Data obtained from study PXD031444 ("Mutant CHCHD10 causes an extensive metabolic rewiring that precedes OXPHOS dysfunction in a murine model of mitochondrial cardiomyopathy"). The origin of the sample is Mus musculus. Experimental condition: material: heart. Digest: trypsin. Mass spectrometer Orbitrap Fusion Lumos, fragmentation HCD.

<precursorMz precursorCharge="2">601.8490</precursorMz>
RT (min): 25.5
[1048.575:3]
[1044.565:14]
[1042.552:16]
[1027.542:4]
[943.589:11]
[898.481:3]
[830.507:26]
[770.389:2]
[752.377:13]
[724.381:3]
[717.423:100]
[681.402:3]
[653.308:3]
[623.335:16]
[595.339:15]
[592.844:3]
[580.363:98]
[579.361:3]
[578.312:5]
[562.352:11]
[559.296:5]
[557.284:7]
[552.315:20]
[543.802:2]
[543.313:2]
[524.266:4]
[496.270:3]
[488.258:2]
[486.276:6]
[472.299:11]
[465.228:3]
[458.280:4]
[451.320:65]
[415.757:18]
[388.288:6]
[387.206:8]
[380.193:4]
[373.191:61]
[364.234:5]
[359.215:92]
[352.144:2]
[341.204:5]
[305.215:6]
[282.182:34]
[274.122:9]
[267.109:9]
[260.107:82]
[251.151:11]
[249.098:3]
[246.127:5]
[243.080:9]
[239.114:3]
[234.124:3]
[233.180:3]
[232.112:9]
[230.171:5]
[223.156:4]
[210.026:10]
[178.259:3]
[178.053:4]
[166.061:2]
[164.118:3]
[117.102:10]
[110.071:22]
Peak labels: 110.071: immonium H, 223.156: int LH-CO, 232.112: a2, 239.114: int HE-CO, 246.127: int C[+57.0215]L-CO, 249.098: int HE-H2O, 251.151: int LH, 260.107: b2, 267.109: int HE, 274.122: int C[+57.0215]L, 305.215: cleaved tag, 364.234: int LLH, 373.191: b3, 380.193: int LHE, 387.206: int C[+57.0215]LL, 415.757: y4 2+, 451.320: y1, 458.280: a4, 472.299: y5 2+, 486.276: b4, 524.266: int C[+57.0215]LLH, 543.313: y6-H2O 2+, 543.802: y6-NH3 2+, 552.315: y6 2+, 562.352: y2-H2O, 580.363: y2, 592.844: p-H2O 2+, 595.339: a5, 623.335: b5, 717.423: y3, 724.381: a6, 752.377: b6, 830.507: y4, 943.589: y5
Peptide: VC[+57.0215]LLHEK[+304.2071] [99%]
Formula: C47[13C]7H92N12[15N]2O14S; Intensity explained: 72%; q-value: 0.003; Protein: Albumin (Alb, P07724); Protein positions: 484-490; Precursor neutral mass: 1201.683 Da